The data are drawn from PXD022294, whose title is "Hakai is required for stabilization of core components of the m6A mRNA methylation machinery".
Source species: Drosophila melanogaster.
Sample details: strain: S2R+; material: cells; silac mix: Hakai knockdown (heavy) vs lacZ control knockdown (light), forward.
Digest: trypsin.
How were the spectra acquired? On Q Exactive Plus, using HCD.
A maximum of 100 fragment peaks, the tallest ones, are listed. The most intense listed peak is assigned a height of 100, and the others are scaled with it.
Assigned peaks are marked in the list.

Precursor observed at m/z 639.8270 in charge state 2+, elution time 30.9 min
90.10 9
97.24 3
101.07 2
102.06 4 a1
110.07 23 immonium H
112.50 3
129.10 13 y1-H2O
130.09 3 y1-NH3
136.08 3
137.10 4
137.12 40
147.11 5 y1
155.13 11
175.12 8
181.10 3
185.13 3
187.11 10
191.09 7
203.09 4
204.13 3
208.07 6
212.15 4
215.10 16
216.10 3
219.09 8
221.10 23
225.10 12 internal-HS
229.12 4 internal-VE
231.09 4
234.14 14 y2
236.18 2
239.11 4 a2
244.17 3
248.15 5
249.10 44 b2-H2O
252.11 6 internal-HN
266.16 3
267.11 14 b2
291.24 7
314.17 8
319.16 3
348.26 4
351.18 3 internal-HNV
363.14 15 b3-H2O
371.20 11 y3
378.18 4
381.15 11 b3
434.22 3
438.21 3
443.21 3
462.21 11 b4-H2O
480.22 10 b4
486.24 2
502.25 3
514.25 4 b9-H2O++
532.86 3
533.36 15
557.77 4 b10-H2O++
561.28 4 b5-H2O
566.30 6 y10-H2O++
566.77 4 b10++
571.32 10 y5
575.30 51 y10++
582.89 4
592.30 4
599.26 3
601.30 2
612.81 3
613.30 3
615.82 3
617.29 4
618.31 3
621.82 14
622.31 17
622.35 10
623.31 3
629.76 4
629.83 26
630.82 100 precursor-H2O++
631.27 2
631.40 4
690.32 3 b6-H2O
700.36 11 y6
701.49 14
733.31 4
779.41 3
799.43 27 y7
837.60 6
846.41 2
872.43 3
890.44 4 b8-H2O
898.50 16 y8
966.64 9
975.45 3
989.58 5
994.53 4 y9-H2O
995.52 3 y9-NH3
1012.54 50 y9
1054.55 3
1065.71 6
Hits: {"(ac)-SHNVVESLHSK": "more likely than not"}
Neutral mass: 1277.639 Da